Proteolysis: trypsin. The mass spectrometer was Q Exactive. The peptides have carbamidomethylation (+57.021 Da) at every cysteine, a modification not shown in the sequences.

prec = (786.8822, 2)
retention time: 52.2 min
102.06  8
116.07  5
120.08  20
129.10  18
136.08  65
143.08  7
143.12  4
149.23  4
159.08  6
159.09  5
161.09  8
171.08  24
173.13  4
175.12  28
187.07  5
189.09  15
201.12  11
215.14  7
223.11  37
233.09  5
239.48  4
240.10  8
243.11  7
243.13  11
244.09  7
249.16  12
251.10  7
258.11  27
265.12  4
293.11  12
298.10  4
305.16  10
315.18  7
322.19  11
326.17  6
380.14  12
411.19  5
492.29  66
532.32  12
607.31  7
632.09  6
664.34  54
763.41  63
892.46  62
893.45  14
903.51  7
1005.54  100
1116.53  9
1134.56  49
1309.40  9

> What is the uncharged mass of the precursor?
1571.750 Da, where the mass equals 2 times (m/z − 1.00728).

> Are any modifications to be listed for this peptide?
No, none.

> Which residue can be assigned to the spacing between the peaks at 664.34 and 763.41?
The separation is 99.07, consistent with valine (V) at residue mass 99.07.

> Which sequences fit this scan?
TSSYEIEVGDAVFR
Assignment confidence: 0.99

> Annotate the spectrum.
| m/z | ion |
|---|---|
| 102.06 | E immonium |
| 120.08 | F immonium |
| 136.08 | Y immonium |
| 159.08 | DA-CO internal |
| 161.09 | a2 |
| 171.08 | b2-H2O |
| 175.12 | y1 |
| 187.07 | DA internal |
| 189.09 | b2 |
| 215.14 | EI-CO internal |
| 223.11 | SY-CO internal |
| 233.09 | SY-H2O internal |
| 243.13 | EI internal |
| 244.09 | GDA internal |
| 251.10 | SY internal |
| 258.11 | b3-H2O |
| 265.12 | YE-CO internal |
| 293.11 | YE internal |
| 305.16 | y2-NH3 |
| 322.19 | y2 |
| 380.14 | SYE internal |
| 492.29 | y4 |
| 664.34 | y6 |
| 763.41 | y7 |
| 892.46 | y8 |
| 1005.54 | y9 |

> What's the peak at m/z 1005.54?
It is y9 at m/z 1005.54: the last 9 residues (IEVGDAVFR), charge 1+.

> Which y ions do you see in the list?
y1, y2, y4, y6, y7, y8 and y9.

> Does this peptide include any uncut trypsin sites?
Missed sites: 0.

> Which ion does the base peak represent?
The peak at m/z 1005.54 is the ion y9, which here means the last 9 residues (IEVGDAVFR), charge 1+.